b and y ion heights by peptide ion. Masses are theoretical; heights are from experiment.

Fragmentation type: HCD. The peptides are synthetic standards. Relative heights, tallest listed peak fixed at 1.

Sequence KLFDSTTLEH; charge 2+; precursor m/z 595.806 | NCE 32
156.077 : 1.00 (y1)
949.426 : 0.43 (y8)
285.119 : 0.25 (y2)
687.331 : 0.17 (y6)
802.358 : 0.17 (y7)
1062.510 : 0.17 (y9)
398.203 : 0.13 (y3)
242.186 : 0.12 (b2)
1035.536 : 0.11 (b9)
499.251 : 0.10 (y4)
504.282 : 0.09 (b4)
389.255 : 0.07 (b3)
600.299 : 0.06 (y5)
906.493 : 0.06 (b8)
793.409 : 0.05 (b7)
591.314 : 0.02 (b5)
692.361 : 0.02 (b6)

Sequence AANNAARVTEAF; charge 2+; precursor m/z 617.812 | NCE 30
166.086 : 1.00 (y1)
793.420 : 0.90 (y7)
998.501 : 0.90 (b10)
237.123 : 0.67 (y2)
1069.538 : 0.52 (b11)
869.459 : 0.43 (b9)
864.457 : 0.38 (y8)
978.500 : 0.38 (y9)
669.343 : 0.29 (b7)
143.081 : 0.24 (b2)
499.754 : 0.24 (b10++)
768.411 : 0.24 (b8)
257.124 : 0.19 (b3)
442.204 : 0.19 (b5)
467.214 : 0.14 (y4)
722.383 : 0.14 (y6)

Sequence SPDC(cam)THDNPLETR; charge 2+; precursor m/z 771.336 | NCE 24
679.294 : 1.00 (y11++)
276.167 : 0.50 (y2)
621.780 : 0.50 (y10++)
844.416 : 0.50 (y7)
727.820 : 0.25 (y12++)
729.389 : 0.25 (y6)
927.326 : 0.25 (b8)
981.475 : 0.25 (y8)

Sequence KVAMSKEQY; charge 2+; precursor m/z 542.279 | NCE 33
856.387 : 1.00 (y7)
654.309 : 0.36 (y5)
955.455 : 0.32 (y8)
785.350 : 0.25 (y6)
228.171 : 0.20 (b2)
567.277 : 0.20 (y4)
182.081 : 0.16 (y1)
517.280 : 0.14 (b5)
430.248 : 0.11 (b4)
299.208 : 0.09 (b3)
451.742 : 0.09 (b8++)
310.140 : 0.07 (y2)
645.375 : 0.07 (b6)
387.713 : 0.05 (b7++)
439.182 : 0.05 (y3)
902.476 : 0.05 (b8)

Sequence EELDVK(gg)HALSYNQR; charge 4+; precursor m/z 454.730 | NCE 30
417.220 : 1.00 (y3)
303.178 : 0.58 (y2)
667.316 : 0.24 (y5)
175.119 : 0.22 (y1)
580.284 : 0.18 (y4)
259.092 : 0.10 (b2)
722.868 : 0.10 (y11++)
665.355 : 0.09 (y10++)
780.400 : 0.08 (y6)
615.821 : 0.06 (y9++)
851.437 : 0.06 (y7)
494.752 : 0.05 (y8++)
290.646 : 0.03 (y4++)
575.299 : 0.03 (b9++)
779.410 : 0.03 (y12++)
988.496 : 0.03 (y8)
482.248 : 0.02 (y11+++)
483.238 : 0.02 (b7++)
519.943 : 0.02 (y12+++)
390.704 : 0.01 (y6++)
443.906 : 0.01 (y10+++)

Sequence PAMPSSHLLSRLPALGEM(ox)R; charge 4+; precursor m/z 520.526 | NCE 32
593.989 : 1.00 (y16+++)
169.097 : 0.65 (b2)
629.850 : 0.53 (y11++)
686.392 : 0.48 (y12++)
890.480 : 0.40 (y16++)
637.669 : 0.34 (y17+++)
354.660 : 0.29 (b7++)
841.954 : 0.14 (y15++)
300.138 : 0.12 (b3)
503.617 : 0.12 (y13+++)
322.154 : 0.11 (y2)
729.898 : 0.11 (b14++)
754.922 : 0.11 (y13++)
789.392 : 0.11 (y7)
508.218 : 0.10 (y4)
561.638 : 0.09 (y15+++)
798.438 : 0.09 (y14++)
175.119 : 0.08 (y1)
411.202 : 0.08 (b8++)
532.628 : 0.07 (y14+++)
571.254 : 0.07 (b6)
661.349 : 0.07 (y18+++)
621.302 : 0.03 (y5)
645.853 : 0.03 (b12++)
467.744 : 0.02 (b9++)
543.636 : 0.02 (b16+++)

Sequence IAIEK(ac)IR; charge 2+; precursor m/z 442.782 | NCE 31
700.435 : 1.00 (y5)
771.472 : 0.81 (y6)
587.351 : 0.67 (y4)
185.128 : 0.32 (b2)
458.309 : 0.27 (y3)
175.119 : 0.10 (y1)
350.721 : 0.07 (y5++)
288.203 : 0.06 (y2)
298.213 : 0.01 (b3)

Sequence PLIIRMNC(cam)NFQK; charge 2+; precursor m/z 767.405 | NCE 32
211.144 : 1.00 (b2)
1112.570 : 0.67 (b9)
1259.639 : 0.64 (b10)
147.113 : 0.63 (y1)
556.789 : 0.47 (b9++)
324.228 : 0.37 (b3)
275.171 : 0.35 (y2)
1387.697 : 0.33 (b11)
630.323 : 0.28 (b10++)
593.413 : 0.25 (b5)
838.497 : 0.23 (b7)
422.240 : 0.21 (y3)
1323.666 : 0.21 (y10)
1210.582 : 0.19 (y9)
662.337 : 0.17 (y10++)
1097.498 : 0.17 (y8)
998.527 : 0.16 (b8)
499.767 : 0.15 (b8++)
694.352 : 0.14 (b11++)
718.879 : 0.14 (y11++)
696.313 : 0.10 (y5)
941.397 : 0.09 (y7)
536.283 : 0.08 (y4)
810.356 : 0.08 (y6)
1436.750 : 0.08 (y11)
724.454 : 0.06 (b6)
437.312 : 0.05 (b4)

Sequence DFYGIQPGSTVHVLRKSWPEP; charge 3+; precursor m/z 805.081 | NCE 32
845.457 : 1.00 (y15++)
263.103 : 0.48 (b2)
483.187 : 0.45 (b4)
342.166 : 0.34 (y3)
994.539 : 0.18 (y18++)
426.166 : 0.16 (b3)
116.071 : 0.14 (y1)
796.931 : 0.12 (y14++)
1012.557 : 0.09 (y8)
596.271 : 0.07 (b5)
1248.685 : 0.07 (y10)
528.245 : 0.06 (y4)
909.487 : 0.06 (y16++)
1076.071 : 0.06 (y19++)
899.473 : 0.05 (y7)
1111.626 : 0.05 (y9)
1149.605 : 0.04 (y20++)
624.846 : 0.03 (y10++)
674.380 : 0.03 (y11++)

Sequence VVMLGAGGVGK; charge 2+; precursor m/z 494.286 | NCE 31
789.429 : 1.00 (y9)
545.304 : 0.84 (y7)
199.144 : 0.63 (b2)
658.388 : 0.52 (y8)
330.185 : 0.17 (b3)
417.246 : 0.13 (y5)
888.497 : 0.11 (y10)
204.134 : 0.09 (y2)
488.283 : 0.09 (y6)
147.113 : 0.05 (y1)
360.224 : 0.05 (y4)
395.218 : 0.05 (y9++)
303.203 : 0.04 (y3)
329.698 : 0.02 (y8++)
443.269 : 0.02 (b4)
685.370 : 0.01 (b8)

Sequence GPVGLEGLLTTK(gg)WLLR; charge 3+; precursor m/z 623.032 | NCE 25
807.472 : 1.00 (y13++)
155.081 : 0.50 (b2)
857.007 : 0.40 (y14++)
587.366 : 0.37 (y4)
254.150 : 0.28 (b3)
722.420 : 0.27 (y11++)
288.203 : 0.22 (y2)
516.303 : 0.22 (y7++)
723.404 : 0.20 (b8)
1031.600 : 0.20 (y7)
657.898 : 0.18 (y10++)
175.119 : 0.17 (y1)
778.962 : 0.17 (y12++)
465.780 : 0.14 (y6++)
829.504 : 0.14 (y5)
930.552 : 0.14 (y6)
401.287 : 0.13 (y3)
424.255 : 0.13 (b5)
836.488 : 0.11 (b9)
572.846 : 0.10 (y8++)
311.171 : 0.09 (b4)
415.256 : 0.08 (y5++)
553.298 : 0.08 (b6)
1144.684 : 0.08 (y8)
937.535 : 0.04 (b10)
610.320 : 0.03 (b7)
629.388 : 0.03 (y9++)
790.446 : 0.03 (b14++)
640.864 : 0.02 (b12++)
733.904 : 0.02 (b13++)
846.988 : 0.02 (b15++)
1038.583 : 0.02 (b11)
1314.789 : 0.02 (y10)

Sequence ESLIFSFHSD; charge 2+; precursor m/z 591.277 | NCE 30
739.305 : 1.00 (y6)
592.236 : 0.35 (y5)
358.136 : 0.33 (y3)
852.389 : 0.30 (y7)
330.166 : 0.23 (b3)
217.082 : 0.16 (b2)
505.204 : 0.11 (y4)
965.473 : 0.09 (y8)
443.250 : 0.06 (b4)
370.156 : 0.03 (y6++)
221.077 : 0.02 (y2)
1052.505 : 0.02 (y9)